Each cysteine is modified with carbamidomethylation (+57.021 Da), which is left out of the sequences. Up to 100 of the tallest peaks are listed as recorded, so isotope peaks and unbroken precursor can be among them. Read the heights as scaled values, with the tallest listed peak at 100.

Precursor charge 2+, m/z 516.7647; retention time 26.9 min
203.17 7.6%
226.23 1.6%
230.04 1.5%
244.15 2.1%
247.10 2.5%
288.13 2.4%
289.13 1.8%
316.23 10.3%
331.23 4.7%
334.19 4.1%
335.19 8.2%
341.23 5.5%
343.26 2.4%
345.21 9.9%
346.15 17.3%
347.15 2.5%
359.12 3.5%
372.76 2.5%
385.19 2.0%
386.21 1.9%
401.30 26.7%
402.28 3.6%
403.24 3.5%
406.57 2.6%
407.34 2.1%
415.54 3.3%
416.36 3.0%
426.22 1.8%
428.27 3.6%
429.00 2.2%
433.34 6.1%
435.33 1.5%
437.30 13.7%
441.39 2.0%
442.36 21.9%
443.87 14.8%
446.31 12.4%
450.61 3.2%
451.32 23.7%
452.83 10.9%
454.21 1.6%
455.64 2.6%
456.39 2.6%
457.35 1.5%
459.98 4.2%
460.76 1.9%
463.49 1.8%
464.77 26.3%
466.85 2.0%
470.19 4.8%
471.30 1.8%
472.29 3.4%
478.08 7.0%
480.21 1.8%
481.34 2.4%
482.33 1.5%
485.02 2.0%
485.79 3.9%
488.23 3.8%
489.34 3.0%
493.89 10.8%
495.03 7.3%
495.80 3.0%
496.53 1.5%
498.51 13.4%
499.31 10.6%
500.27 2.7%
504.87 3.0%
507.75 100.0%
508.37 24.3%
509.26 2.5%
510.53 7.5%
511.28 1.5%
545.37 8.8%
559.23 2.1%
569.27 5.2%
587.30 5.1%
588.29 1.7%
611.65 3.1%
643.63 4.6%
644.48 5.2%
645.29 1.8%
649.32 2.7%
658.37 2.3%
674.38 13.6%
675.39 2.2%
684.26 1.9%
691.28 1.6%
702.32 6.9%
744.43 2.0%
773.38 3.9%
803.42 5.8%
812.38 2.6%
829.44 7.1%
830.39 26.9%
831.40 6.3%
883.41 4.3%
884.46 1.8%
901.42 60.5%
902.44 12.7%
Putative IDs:
1. AGTEEVDKAL (confidence 0.99)
PTMs: none
Molecular formula: C43H73N11O18
Mass error: +1.3 ppm
Matched intensity: 49%
Cleavages seen: 8 of 9
Protein: Cubilin (CUBN, O60494)
Location: 2869-2878
Species: Homo sapiens
Observed mass: 1031.515 Da
Order not fixed by the main ion series: A1-G2
Labelled peaks: 507.75 = precursor-H2O++, 901.42 = b9, 830.39 = b8, 451.32 = b9++, 443.87 = y8-H2O++, 674.38 = y6, 902.44 = b9 13C, 446.31 = y4, 452.83 = y8++, 545.37 = y5, 203.17 = y2, 702.32 = b7, 831.40 = b8 13C, 803.42 = y7, 341.23 = b4-H2O, 569.27 = b6-H2O, 587.30 = b6, 470.19 = b5-H2O, 883.41 = b9-H2O, 488.23 = b5, 428.27 = y4-H2O, 359.12 = b4, 812.38 = b8-H2O, 675.39 = y6 13C, 471.30 = b5-H2O 13C, 588.29 = b6 13C

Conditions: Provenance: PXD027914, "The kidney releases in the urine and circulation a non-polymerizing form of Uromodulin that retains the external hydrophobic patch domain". Biological source: Homo sapiens. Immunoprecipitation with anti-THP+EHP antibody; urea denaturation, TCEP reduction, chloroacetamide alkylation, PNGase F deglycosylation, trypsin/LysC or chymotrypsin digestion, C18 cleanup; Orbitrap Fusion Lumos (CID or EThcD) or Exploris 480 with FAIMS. Sample conditions: method: Orbitrap Fusion Lumos, chymotrypsin digest, CID. Digestion: chymotrypsin. Note that fragmentation was by CID. Fragment tolerance: 0.5 m/z.